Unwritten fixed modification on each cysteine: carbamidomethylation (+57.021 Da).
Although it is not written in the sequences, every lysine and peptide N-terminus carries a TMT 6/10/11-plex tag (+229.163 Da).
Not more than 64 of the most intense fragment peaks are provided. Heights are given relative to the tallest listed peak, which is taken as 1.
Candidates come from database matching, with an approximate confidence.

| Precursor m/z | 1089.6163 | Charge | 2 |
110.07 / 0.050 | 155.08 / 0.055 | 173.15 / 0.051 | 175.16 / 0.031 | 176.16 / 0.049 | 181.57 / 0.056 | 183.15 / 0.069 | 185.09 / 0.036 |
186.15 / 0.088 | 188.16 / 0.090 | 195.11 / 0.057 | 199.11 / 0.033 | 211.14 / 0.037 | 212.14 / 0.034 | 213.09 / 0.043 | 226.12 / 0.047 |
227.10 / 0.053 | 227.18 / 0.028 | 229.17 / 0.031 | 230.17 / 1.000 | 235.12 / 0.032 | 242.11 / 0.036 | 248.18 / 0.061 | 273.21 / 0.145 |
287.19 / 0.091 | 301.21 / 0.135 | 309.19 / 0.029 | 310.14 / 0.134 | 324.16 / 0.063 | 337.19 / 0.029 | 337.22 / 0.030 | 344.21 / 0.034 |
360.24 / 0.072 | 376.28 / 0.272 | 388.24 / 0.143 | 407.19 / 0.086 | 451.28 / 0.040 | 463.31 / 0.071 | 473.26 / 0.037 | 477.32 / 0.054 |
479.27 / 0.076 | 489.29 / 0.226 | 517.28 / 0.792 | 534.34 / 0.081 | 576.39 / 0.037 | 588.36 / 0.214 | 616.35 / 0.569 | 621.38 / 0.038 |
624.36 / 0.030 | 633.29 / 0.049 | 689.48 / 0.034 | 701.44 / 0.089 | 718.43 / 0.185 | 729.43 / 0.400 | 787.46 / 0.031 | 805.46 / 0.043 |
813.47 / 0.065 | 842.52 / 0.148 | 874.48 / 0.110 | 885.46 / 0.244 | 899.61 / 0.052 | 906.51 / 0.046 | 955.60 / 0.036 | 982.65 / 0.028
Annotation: 376.28 [y1], 477.32 [y2], 534.34 [y3], 621.38 [y4], 718.43 [y5], 805.46 [y6], 906.51 [y7], 287.19 [b1], 388.24 [b2], 517.28 [b3], 616.35 [b4], 729.43 [b5], 842.52 [b6], 955.60 [b7], 787.46 [y6-H2O], 360.24 [a2], 489.29 [a3], 588.36 [a4], 701.44 [a5], 185.09 [internal SP], 227.18 [internal II], 242.11 [internal PSG], 230.17 [cleaved tag]
Proposed peptide: GTEVIIITTDTSPSGTK (almost certain)
Modified residues: only the fixed ones | Molecular formula: C89[13C]8H166N20[15N]2O33 | Theoretical neutral mass: 2177.2197 Da | Precursor mass error: -0.7 ppm | Explained intensity: 65% | Bonds covered: 14 of 16 | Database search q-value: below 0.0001 | From protein: Ankyrin repeat domain 34A (Ankrd34a, B2RW11) | Taxon: Mus musculus | Measured neutral mass: 2177.218 Da | Order taken from the database: T8-D10

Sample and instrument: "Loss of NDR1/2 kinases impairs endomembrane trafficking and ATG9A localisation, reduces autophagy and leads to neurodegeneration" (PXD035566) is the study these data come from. The biological material was derived from Mus musculus. The sample: strain: C57BL/6J background; material: hippocampus; time: postnatal day 20; extract: total proteome (phospho-enrichment flow-through), high-pH reversed-phase fraction; tmt mix: 5 control and 5 Ndr1/2 double knockout hippocampi; fraction: high-pH fraction 4. Digestion: trypsin. The instrument in this experiment was Orbitrap Eclipse; ions were fragmented by HCD.